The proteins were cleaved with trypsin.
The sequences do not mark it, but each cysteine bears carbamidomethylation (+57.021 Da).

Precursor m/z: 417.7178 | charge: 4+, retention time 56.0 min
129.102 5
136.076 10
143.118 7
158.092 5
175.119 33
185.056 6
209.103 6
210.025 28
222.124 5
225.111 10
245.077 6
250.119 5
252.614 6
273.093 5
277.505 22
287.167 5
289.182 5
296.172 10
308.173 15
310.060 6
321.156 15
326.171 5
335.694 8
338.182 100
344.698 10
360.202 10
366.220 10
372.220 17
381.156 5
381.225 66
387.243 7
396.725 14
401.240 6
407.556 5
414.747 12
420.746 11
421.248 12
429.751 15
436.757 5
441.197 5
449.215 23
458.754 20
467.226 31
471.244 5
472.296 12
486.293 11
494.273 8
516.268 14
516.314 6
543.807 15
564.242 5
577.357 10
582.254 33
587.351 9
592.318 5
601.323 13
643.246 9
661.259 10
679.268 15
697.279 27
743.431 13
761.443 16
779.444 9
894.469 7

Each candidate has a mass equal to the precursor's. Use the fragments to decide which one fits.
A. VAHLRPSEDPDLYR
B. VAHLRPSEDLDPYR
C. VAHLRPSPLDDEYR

C
Count of matched b and y ions: 8 for A, 8 for B and 14 for C.

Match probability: 0.99
Fragment ions:
- 136.076: Imm-Y
- 143.118: a2
- 158.092: y1-NH3
- 175.119: y1
- 209.103: AH internal
- 225.111: y3-H2O 2+
- 245.077: DE internal
- 289.182: b5 2+
- 308.173: b3
- 321.156: y2-NH3
- 326.171: PLD internal
- 338.182: y2
- 372.220: b7-H2O 2+
- 381.225: b7 2+
- 420.746: b8-H2O 2+
- 421.248: b8-H2O 2+ isotope
- 429.751: b8 2+
- 441.197: PLDD internal
- 449.215: y3-H2O
- 467.226: y3
- 486.293: b9 2+
- 543.807: b10 2+
- 564.242: y4-H2O
- 577.357: b5
- 582.254: y4
- 592.318: b11-H2O 2+
- 601.323: b11 2+
- 679.268: y5-H2O
- 697.279: y5
- 743.431: b7-H2O
- 761.443: b7